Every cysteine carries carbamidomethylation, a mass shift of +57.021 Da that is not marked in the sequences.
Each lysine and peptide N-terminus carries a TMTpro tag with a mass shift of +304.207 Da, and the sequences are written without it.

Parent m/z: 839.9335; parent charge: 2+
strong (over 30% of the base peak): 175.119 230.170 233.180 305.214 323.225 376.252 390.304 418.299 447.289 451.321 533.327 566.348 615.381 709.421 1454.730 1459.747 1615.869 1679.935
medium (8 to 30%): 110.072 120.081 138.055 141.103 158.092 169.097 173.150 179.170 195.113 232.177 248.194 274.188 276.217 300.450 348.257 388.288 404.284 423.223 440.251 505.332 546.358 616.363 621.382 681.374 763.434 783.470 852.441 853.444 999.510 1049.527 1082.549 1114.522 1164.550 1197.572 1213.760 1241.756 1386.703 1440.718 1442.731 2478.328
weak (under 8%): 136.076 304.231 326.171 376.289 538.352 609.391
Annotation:
| m/z | ion |
|---|---|
| 451.321 | y1 +K |
| 566.348 | y2 +D |
| 681.374 | y3 +D |
| 852.441 | y5 +GN |
| 999.510 | y6 +F |
| 418.299 | b1 +L |
| 533.327 | b2 +D |
| 1082.549 | y7-CH4SO |
| 1197.572 | y8-CH4SO |
| 616.363 | b3-CH4SO |
| 763.434 | b4-CH4SO |
| 1049.527 | b7-CH4SO |
| 1164.550 | b8-CH4SO |
| 390.304 | a1 |
| 505.332 | a2 |
| 120.081 | Imm-F |
| 305.214 | cleaved tag |
Shortlist:
* LDM[Oxidation]FGNDDK	high
Formula: C60[13C]14H117N13[15N]4O24S
Theoretical neutral mass: 1677.8529 Da
Backbone bonds with an ion: 7 of 8
Protein: Lipopolysaccharide-responsive and beige-like anchor protein (LRBA, P50851)
Residues: 1145-1153
Measured neutral mass: 1677.852 Da

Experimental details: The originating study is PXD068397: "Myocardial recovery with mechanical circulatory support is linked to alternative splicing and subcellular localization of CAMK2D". Organism(s): Homo sapiens. Digestion: trypsin. The experiment used Q Exactive HF-X as its mass spectrometer. Charge deconvolution was applied to those fragments whose charge was readable.